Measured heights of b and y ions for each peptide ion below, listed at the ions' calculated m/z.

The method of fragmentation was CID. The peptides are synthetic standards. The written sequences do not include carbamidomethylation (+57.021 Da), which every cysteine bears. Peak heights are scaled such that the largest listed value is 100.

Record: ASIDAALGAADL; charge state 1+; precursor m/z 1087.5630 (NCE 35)
387.19 1 b4
446.22 2 y5
458.22 1 b5
529.26 8 b6
559.31 17 y6
630.35 6 y7
642.35 19 b7
699.37 14 b8
701.38 5 y8
770.40 50 b9
816.41 4 y9
841.44 58 b10
929.49 4 y10
956.47 100 b11
1016.53 11 y11

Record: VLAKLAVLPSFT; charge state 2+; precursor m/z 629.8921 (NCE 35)
213.16 1 b2
267.13 3 y2
412.29 4 b4
451.22 86 y4
453.31 1 b9 2+
488.30 2 y9 2+
496.83 2 b10 2+
523.82 2 y10 2+
525.38 5 b5
564.30 70 y5
570.36 5 b11 2+
596.41 15 b6
663.37 6 y6
695.48 77 b7
734.41 2 y7
808.57 100 b8
847.49 3 y8
975.59 3 y9
992.65 5 b10
1046.62 7 y10

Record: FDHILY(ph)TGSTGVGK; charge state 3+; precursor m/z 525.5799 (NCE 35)
204.13 2 y2
263.10 2 b2
303.20 1 y3
313.67 2 b5 2+
353.69 5 y8 2+
360.22 6 y4
400.16 3 b3
435.18 16 b6 2+
461.27 7 y5
475.20 6 y9 2+
485.71 22 b7 2+
514.22 100 b8 2+
548.30 9 y6
557.73 5 b9 2+
588.29 2 y11 2+
605.33 16 y7
608.26 4 b10 2+
626.33 10 b5
636.77 3 b11 2+
656.82 2 y12 2+
686.30 5 b12 2+
706.37 10 y8
714.33 2 y13 2+
714.81 1 b13 2+
869.36 5 b6

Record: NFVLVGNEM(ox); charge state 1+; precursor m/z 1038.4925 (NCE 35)
295.10 5 y2
361.19 12 b3
466.16 38 y4
474.27 28 b4
565.23 40 y5
573.34 78 b5
630.36 8 b6
678.31 100 y6
744.40 13 b7
777.38 29 y7
873.45 91 b8